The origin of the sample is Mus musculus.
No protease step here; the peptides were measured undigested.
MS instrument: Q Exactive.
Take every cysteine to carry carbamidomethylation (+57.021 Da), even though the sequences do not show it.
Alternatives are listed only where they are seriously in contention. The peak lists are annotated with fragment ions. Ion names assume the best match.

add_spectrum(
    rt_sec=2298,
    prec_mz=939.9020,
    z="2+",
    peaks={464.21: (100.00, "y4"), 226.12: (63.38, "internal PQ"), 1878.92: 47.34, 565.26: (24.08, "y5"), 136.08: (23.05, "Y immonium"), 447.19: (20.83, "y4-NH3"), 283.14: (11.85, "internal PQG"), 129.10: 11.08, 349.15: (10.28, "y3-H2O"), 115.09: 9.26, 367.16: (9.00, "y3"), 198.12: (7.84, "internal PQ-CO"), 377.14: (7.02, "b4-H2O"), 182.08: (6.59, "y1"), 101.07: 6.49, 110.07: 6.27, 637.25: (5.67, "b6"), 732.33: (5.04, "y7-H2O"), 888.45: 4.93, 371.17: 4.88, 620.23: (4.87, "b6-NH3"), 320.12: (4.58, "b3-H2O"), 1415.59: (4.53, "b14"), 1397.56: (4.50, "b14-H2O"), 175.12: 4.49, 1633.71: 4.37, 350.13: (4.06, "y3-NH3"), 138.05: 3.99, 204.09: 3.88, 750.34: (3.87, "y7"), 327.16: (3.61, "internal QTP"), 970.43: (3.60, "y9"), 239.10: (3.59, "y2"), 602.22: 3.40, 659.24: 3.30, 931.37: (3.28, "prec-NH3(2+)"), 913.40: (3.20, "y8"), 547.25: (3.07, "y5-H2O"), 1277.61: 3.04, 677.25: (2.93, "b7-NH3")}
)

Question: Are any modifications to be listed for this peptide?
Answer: Modifications to report: none.

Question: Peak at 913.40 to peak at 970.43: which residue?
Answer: The gap is 57.03, which matches glycine (G), residue mass 57.02.

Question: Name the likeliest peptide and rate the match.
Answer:
1) SSYGNQGSQGYGQTPQGY (secure)